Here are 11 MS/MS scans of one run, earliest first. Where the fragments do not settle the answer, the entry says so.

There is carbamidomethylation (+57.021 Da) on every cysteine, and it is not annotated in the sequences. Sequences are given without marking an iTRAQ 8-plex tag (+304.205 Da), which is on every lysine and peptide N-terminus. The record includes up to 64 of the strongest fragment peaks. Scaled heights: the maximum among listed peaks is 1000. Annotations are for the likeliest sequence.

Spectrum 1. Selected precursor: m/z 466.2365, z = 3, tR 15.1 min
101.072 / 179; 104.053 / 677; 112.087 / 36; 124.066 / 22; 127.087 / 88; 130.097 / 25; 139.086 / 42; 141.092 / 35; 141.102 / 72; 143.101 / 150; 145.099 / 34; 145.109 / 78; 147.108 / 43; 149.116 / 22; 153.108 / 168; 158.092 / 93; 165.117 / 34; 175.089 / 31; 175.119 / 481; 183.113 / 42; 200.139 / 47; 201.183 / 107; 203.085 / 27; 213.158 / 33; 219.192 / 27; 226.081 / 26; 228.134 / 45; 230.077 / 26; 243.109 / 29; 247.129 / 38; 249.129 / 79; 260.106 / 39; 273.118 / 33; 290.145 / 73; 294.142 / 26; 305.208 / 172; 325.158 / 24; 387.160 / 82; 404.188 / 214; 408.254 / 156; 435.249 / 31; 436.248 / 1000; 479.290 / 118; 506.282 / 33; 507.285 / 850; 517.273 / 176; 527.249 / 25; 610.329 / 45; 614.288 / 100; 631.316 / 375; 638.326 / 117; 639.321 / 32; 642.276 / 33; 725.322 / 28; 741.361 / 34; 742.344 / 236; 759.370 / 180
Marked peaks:
175.119 → y1 +R
290.145 → y2 +D
404.188 → y3 +N
517.273 → y4 +L
631.316 → y5 +N
759.370 → y6 +Q
436.248 → b1 +M
507.285 → b2 +A
638.326 → b3 +M
158.092 → y1-NH3
273.118 → y2-NH3
387.160 → y3-NH3
614.288 → y5-NH3
741.361 → y6-H2O
742.344 → y6-NH3
408.254 → a1
479.290 → a2
610.329 → a3
175.089 → int. AM-CO
200.139 → int. NL-CO
203.085 → int. AM
228.134 → int. NL
230.077 → int. ND
243.109 → int. QN
260.106 → int. MQ
101.072 → immonium Q
104.053 → immonium M
112.087 → immonium R-NH3
Top hit: MAMQNLNDR
Chance of being right: 0.99
Modified residues: only the fixed ones; Monoisotopic mass: 1395.6906 Da; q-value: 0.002

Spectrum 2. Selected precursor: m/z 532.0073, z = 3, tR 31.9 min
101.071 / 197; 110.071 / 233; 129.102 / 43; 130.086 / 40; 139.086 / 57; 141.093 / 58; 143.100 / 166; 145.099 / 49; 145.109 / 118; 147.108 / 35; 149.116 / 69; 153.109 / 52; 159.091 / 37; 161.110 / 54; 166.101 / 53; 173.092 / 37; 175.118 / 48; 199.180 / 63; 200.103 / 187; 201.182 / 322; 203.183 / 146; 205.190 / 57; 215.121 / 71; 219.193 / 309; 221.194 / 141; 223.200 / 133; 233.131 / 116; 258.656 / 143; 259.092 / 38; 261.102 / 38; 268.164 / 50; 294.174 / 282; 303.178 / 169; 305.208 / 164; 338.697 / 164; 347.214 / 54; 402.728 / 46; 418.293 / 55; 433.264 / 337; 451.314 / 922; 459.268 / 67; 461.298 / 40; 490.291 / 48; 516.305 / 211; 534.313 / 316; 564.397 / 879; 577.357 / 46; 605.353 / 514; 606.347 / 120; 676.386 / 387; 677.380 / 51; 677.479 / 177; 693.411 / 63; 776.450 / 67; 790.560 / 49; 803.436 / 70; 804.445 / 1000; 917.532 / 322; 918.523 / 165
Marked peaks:
451.314 → y1 +K
564.397 → y2 +L
677.479 → y3 +I
790.560 → y4 +L
433.264 → b1 +Q
534.313 → b2 +T
605.353 → b3 +A
676.386 → b4 +A
804.445 → b5 +Q
917.532 → b6 +L
516.305 → b2-H2O
577.357 → a3
776.450 → a5
173.092 → int. TA
200.103 → int. AQ
101.071 → immonium Q
305.208 → tag ion
Top hit: QTAAQLILK
Chance of being right: 0.99
Modified residues: only the fixed ones; Monoisotopic mass: 1593.0075 Da; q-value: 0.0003

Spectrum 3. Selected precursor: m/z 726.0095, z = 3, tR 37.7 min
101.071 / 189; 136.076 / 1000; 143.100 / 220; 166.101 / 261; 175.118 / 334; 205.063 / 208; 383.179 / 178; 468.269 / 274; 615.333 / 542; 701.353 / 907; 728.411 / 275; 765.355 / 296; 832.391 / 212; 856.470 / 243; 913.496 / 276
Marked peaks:
175.118 → y1 +R
765.355 → y7
383.179 → y7²⁺
468.269 → b1 +Y
615.333 → b2 +F
728.411 → b3 +L
856.470 → b4 +Q
913.496 → b5 +G
701.353 → y7-CH4SO
101.071 → immonium Q
136.076 → immonium Y
Top hit: YFLQGMGYM[Oxidation]PSASM[Oxidation]TR
Chance of being right: 0.45
Competing matches: YFLQGM[Oxidation]GYMPSASM[Oxidation]TR - 0.40; anything else - 0.15
These differ only in where the modification sits.

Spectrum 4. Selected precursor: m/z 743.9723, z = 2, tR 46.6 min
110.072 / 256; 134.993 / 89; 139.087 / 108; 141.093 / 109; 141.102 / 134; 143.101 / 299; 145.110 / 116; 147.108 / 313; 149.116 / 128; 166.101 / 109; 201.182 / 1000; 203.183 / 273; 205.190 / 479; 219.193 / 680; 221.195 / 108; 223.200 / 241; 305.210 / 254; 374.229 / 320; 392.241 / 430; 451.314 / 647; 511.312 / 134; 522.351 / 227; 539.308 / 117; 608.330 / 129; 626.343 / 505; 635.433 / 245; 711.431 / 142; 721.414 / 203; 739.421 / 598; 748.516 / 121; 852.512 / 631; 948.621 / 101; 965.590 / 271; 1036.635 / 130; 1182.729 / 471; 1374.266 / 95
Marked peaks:
451.314 → y1 +K
522.351 → y2 +A
635.433 → y3 +L
748.516 → y4 +I
392.241 → b1 +S
539.308 → b2 +F
626.343 → b3 +S
739.421 → b4 +I
852.512 → b5 +I
965.590 → b6 +L
1036.635 → b7 +A
608.330 → b3-H2O
721.414 → b4-H2O
511.312 → a2
711.431 → a4
305.210 → tag ion
Top hit: SFSIILAK
Chance of being right: 0.99
Modified residues: only the fixed ones; Monoisotopic mass: 1485.9380 Da; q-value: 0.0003; From protein: Carnitine O-palmitoyltransferase 2, mitochondrial (A0A192ABE1)

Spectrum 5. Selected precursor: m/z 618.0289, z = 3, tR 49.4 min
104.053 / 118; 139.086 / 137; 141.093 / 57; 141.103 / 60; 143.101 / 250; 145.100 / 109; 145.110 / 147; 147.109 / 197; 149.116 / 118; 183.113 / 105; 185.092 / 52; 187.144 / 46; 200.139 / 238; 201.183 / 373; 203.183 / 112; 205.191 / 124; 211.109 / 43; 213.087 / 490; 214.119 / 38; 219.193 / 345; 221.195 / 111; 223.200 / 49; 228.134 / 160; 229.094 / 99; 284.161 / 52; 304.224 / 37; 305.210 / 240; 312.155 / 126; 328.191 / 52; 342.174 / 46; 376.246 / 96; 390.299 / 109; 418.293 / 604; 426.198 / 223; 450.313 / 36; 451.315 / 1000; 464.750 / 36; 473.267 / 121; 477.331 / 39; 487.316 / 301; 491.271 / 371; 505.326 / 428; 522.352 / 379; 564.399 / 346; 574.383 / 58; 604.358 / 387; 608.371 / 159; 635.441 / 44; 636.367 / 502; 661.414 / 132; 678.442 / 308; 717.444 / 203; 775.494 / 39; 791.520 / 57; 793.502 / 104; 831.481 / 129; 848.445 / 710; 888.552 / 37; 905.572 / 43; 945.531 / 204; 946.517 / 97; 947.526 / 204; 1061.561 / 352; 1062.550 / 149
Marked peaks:
451.315 → y1 +K
564.399 → y2 +L
678.442 → y3 +N
791.520 → y4 +L
905.572 → y5 +N
418.293 → b1 +I
505.326 → b2 +S
636.367 → b3 +M
848.445 → b5 +PD
1061.561 → b7 +VN
661.414 → y3-NH3
888.552 → y5-NH3
487.316 → b2-H2O
390.299 → a1
477.331 → a2
608.371 → a3
185.092 → int. PD-CO
200.139 → int. NL-CO
213.087 → int. PD
214.119 → int. VN
228.134 → int. NL
312.155 → int. PDV
342.174 → int. NLN
426.198 → int. PDVN
104.053 → immonium M
305.210 → tag ion
Top hit: ISMPDVNLNLK
Chance of being right: 0.99
Modified residues: only the fixed ones; Monoisotopic mass: 1851.0749 Da; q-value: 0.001
Probably mixed in: ADLINNLGTIAK, 3+, precursor 617.71. Ions: b2 491.271, y2 522.352, b3 604.358, y3 635.441, b4 717.444, y5 793.502, b5 831.481, b6 945.531

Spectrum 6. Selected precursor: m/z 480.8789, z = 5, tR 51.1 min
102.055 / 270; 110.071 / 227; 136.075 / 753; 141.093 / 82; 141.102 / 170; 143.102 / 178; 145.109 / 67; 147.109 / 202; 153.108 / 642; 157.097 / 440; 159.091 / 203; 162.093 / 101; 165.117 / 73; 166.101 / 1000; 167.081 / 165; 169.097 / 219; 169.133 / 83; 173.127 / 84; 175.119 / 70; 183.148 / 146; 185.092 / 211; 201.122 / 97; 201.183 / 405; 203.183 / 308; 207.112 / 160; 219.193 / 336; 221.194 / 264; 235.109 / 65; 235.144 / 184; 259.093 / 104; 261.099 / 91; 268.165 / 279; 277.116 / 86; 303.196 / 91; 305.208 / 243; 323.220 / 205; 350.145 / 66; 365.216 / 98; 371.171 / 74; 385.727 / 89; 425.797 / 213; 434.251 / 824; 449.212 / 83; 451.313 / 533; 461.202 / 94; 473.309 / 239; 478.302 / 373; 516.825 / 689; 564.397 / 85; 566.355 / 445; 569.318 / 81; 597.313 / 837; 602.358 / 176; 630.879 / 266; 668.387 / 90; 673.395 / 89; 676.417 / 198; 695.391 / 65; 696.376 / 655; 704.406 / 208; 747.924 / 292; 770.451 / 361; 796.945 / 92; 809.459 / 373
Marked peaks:
451.313 → y1 +K
676.417 → y3 +PQ
473.309 → y5²⁺ +LR
516.825 → y6²⁺ +S
566.355 → y7²⁺ +V
630.879 → y8²⁺ +E
704.406 → y9²⁺ +F
747.924 → y10²⁺ +S
434.251 → b1 +E
597.313 → b2 +Y
696.376 → b3 +V
809.459 → b4 +L
695.391 → y9-H2O²⁺
569.318 → a2
668.387 → a3
157.097 → int. PS-CO
167.081 → int. PS-H2O
173.127 → int. SL-CO
185.092 → int. PS
201.122 → int. SL
277.116 → int. FE
461.202 → int. PSFE
102.055 → immonium E
136.075 → immonium Y
305.208 → tag ion
Top hit: EYVLPSFEVSLRPQK
Chance of being right: 0.99
Modified residues: only the fixed ones; Monoisotopic mass: 2399.3674 Da; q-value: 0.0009; From protein: Putative complement component c3 (C3.4, A0A3S5HYM4)

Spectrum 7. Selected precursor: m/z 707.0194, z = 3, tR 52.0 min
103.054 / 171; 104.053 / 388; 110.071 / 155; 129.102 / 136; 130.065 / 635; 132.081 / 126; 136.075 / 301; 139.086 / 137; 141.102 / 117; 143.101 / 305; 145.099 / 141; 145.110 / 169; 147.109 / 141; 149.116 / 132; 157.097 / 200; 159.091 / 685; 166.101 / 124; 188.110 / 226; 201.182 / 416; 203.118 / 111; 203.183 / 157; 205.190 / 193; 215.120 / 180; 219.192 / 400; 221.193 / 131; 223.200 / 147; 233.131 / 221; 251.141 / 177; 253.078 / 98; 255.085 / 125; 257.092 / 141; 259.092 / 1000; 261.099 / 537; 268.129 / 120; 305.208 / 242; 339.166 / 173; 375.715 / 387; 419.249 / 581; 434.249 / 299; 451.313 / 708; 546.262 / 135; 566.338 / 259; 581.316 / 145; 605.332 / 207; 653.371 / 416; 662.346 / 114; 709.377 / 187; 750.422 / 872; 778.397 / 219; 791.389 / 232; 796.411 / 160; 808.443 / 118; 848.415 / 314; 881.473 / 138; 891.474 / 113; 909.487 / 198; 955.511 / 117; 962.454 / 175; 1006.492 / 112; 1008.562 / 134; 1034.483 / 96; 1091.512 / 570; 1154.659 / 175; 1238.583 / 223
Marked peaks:
451.313 → y1 +K
566.338 → y2 +D
653.371 → y3 +S
750.422 → y4 +P
375.715 → y4²⁺
881.473 → y5 +M
419.249 → b1 +N
605.332 → b2 +W
662.346 → b3 +G
791.389 → b4 +E
848.415 → b5 +G
1034.483 → b6 +W
1091.512 → b7 +G
1238.583 → b8 +F
1006.492 → a6
104.053 → immonium M
159.091 → immonium W
305.208 → tag ion
Top hit: NWGEGWGFMPSDK
Chance of being right: 0.99
Modified residues: only the fixed ones; Monoisotopic mass: 2118.0454 Da; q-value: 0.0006

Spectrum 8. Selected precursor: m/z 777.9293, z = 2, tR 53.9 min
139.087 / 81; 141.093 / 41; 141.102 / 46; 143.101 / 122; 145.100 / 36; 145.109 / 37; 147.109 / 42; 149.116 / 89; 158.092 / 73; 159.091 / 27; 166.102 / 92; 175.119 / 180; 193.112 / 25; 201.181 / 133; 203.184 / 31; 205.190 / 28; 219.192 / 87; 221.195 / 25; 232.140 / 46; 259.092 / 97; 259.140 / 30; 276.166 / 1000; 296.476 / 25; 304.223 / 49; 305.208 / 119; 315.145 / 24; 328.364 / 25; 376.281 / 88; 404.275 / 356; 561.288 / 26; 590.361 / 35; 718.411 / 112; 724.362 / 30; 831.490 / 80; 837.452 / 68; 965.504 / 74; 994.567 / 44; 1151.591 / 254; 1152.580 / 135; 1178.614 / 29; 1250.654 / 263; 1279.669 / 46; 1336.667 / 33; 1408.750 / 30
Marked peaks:
175.119 → y1 +R
276.166 → y2 +T
561.288 → y5 +IGD
724.362 → y6 +Y
837.452 → y7 +L
965.504 → y8 +Q
1151.591 → y9 +W
404.275 → b1 +V
590.361 → b2 +W
718.411 → b3 +Q
831.490 → b4 +L
994.567 → b5 +Y
158.092 → y1-NH3
259.140 → y2-NH3
376.281 → a1
315.145 → int. WQ
159.091 → immonium W
Top hit: VWQLYIGDTR
Chance of being right: 0.99
Modified residues: only the fixed ones; Monoisotopic mass: 1553.8509 Da; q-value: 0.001

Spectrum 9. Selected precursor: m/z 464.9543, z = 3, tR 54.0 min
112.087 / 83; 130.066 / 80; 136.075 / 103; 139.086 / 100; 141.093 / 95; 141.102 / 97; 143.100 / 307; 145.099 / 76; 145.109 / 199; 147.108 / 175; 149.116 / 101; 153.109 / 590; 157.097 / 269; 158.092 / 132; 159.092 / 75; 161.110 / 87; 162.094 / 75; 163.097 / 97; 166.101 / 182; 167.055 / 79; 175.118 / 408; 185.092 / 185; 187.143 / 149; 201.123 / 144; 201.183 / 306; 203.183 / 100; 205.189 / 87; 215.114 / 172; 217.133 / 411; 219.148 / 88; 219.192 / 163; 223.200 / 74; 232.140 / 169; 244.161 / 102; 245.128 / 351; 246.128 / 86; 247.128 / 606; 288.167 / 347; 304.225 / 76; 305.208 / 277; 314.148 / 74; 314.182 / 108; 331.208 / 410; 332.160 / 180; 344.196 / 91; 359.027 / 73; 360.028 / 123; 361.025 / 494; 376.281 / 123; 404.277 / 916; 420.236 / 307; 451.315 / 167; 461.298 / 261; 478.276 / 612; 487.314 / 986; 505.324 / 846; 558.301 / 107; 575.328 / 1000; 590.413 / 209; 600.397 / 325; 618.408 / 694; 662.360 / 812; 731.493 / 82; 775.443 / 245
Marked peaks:
175.118 → y1 +R
232.140 → y2 +G
331.208 → y3 +V
478.276 → y4 +F
575.328 → y5 +P
288.167 → y5²⁺
662.360 → y6 +S
775.443 → y7 +I
404.277 → b1 +V
505.324 → b2 +T
618.408 → b3 +L
731.493 → b4 +I
158.092 → y1-NH3
215.114 → y2-NH3
314.182 → y3-NH3
558.301 → y5-NH3
487.314 → b2-H2O
600.397 → b3-H2O
376.281 → a1
590.413 → a3
157.097 → int. VG
185.092 → int. SP
201.123 → int. IS
217.133 → int. PF-CO
245.128 → int. PF
314.148 → int. SPF-H2O
332.160 → int. SPF
344.196 → int. PFV
112.087 → immonium R-NH3
Top hit: VTLISPFVGR
Chance of being right: 0.99
Modified residues: only the fixed ones; Monoisotopic mass: 1391.8443 Da; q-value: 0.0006; From protein: Transaldolase (Q8AY87)

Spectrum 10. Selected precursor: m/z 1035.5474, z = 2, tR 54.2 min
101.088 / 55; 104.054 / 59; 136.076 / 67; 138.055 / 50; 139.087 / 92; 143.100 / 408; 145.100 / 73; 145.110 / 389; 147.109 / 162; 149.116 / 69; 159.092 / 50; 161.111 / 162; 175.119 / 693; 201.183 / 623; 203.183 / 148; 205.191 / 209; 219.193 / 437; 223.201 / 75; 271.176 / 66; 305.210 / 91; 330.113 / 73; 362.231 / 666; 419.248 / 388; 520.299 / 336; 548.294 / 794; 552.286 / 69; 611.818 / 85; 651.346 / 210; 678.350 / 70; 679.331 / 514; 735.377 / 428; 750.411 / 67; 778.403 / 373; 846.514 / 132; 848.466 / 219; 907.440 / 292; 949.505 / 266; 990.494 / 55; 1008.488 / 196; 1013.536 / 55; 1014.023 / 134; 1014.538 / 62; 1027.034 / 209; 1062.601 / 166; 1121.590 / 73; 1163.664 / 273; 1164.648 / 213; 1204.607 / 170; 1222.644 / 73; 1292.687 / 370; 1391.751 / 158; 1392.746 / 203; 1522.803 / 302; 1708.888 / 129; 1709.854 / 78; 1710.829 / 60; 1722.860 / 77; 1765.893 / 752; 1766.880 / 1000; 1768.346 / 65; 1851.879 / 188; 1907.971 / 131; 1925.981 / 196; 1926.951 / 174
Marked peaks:
175.119 → y1 +R
520.299 → y4 +TMI
678.350 → y6 +GT
735.377 → y7 +G
848.466 → y8 +I
949.505 → y9 +T
1062.601 → y10 +L
1163.664 → y11 +T
1292.687 → y12 +E
1391.751 → y13 +V
1522.803 → y14 +M
1708.888 → y16 +GE
362.231 → b1 +G
419.248 → b2 +G
548.294 → b3 +E
679.331 → b4 +M
778.403 → b5 +V
907.440 → b6 +E
1008.488 → b7 +T
1121.590 → b8 +L
1222.644 → b9 +T
1392.746 → b11 +IG
271.176 → y2-NH3
990.494 → b7-H2O
1204.607 → b9-H2O
651.346 → a4
750.411 → a5
1027.034 → p-NH3²⁺
104.054 → immonium M
305.210 → tag ion
Top hit: GGEMVETLTIGGTTMIR
Chance of being right: 0.99
Modified residues: only the fixed ones; Monoisotopic mass: 2069.0804 Da; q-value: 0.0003; From protein: Liver-type fatty acid-binding protein (L-FABP, A8WCI7)

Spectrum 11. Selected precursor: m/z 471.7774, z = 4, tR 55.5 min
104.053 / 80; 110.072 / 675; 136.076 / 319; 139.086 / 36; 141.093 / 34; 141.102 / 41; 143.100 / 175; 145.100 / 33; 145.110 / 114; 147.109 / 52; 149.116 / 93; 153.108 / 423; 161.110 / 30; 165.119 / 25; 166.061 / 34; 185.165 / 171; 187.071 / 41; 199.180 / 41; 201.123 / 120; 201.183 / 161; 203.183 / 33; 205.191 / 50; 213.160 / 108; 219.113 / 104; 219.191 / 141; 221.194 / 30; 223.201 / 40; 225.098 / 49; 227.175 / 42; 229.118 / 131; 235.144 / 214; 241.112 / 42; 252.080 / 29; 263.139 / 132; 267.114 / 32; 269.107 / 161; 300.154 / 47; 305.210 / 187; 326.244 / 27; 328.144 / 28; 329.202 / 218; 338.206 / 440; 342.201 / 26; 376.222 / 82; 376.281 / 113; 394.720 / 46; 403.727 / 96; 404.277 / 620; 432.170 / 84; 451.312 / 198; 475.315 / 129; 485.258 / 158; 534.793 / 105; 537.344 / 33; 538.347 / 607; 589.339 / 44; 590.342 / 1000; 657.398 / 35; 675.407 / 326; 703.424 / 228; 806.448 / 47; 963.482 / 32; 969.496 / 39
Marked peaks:
451.312 → y1 +K
538.347 → y2 +S
675.407 → y3 +H
338.206 → y3²⁺
806.448 → y4 +M
403.727 → y4²⁺
969.496 → y5 +Y
485.258 → y5²⁺
534.793 → y6²⁺ +V
404.277 → b1 +V
475.315 → b2 +A
590.342 → b3 +D
703.424 → b4 +L
657.398 → y3-H2O
329.202 → y3-H2O²⁺
394.720 → y4-H2O²⁺
376.281 → a1
185.165 → int. LV-CO
187.071 → int. AD
199.180 → int. LL-CO
201.123 → int. DL-CO
213.160 → int. LV
225.098 → int. HS
227.175 → int. LL
229.118 → int. DL
235.144 → int. VY-CO
241.112 → int. MH-CO
263.139 → int. VY
269.107 → int. MH
300.154 → int. ADL
326.244 → int. LLV
342.201 → int. DLL
376.222 → int. LVY
432.170 → int. YMH
104.053 → immonium M
110.072 → immonium H
136.076 → immonium Y
305.210 → tag ion
Top hit: VADLLVYMHSK
Chance of being right: 0.99
Modified residues: only the fixed ones; Monoisotopic mass: 1883.0800 Da; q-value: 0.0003; From protein: glyceraldehyde-3-phosphate dehydrogenase (phosphorylating) (Q8AY85)

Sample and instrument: Proteins were subjected to digestion with trypsin. Which instrument? Q Exactive.